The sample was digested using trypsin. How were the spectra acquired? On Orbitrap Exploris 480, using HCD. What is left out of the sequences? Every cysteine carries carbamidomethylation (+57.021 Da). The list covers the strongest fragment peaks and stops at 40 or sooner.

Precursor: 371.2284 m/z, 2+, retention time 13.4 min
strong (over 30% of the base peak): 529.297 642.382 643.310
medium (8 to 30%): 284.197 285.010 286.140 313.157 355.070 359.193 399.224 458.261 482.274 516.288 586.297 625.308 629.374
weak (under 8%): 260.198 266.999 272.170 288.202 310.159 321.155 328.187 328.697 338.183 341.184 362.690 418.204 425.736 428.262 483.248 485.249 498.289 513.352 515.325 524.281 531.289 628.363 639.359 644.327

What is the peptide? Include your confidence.
1. VLAVDPK - 0.99

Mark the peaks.
284.197 (b3), 286.140 (int. AVD), 341.184 (y3-18), 359.193 (y3), 399.224 (int. LAVD), 458.261 (y4), 498.289 (b5), 529.297 (y5), 642.382 (y6)